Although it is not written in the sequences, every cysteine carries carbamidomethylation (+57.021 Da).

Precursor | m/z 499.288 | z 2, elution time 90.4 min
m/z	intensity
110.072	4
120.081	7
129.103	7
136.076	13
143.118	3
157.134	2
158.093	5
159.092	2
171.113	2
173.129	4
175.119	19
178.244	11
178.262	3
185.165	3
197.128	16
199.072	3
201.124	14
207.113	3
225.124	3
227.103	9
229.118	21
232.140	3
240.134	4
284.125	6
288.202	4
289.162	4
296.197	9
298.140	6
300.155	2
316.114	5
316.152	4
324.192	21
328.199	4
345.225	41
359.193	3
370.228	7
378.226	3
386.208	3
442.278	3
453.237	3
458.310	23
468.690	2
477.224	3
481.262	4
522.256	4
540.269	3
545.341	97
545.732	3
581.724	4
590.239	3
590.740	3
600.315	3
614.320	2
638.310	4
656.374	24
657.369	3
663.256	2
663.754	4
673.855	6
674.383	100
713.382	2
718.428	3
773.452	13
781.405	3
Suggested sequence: (pyro)-QIVESLGLR [confident, 99%]
PTMs: cyclisation to pyroglutamate on the N-terminus
Bond coverage: 7 of 8
Residues whose order the peaks leave open: Q1-I2
Annotation: 175.12 is y1, 288.20 is y2, 345.23 is y3, 458.31 is y4, 545.34 is y5, 674.38 is y6, 773.45 is y7, 225.12 is b2, 324.19 is b3, 453.24 is b4, 540.27 is b5, 158.09 is y1-NH3, 328.20 is y3-NH3, 656.37 is y6-H2O, 378.23 is y7-H2O^2, 207.11 is b2-H2O, 522.26 is b5-H2O, 197.13 is a2, 296.20 is a3, 143.12 is LG-CO internal, 171.11 is LG internal, 173.13 is SL-CO internal, 201.12 is SL internal, 229.12 is VE internal, 298.14 is VES-H2O internal, 316.15 is VES internal

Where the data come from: Species sampled: Moorella thermoacetica ATCC 39073. The sample: strain: ATCC 39073. The digesting enzyme was trypsin. How were the spectra acquired? On Orbitrap Fusion Lumos, using HCD.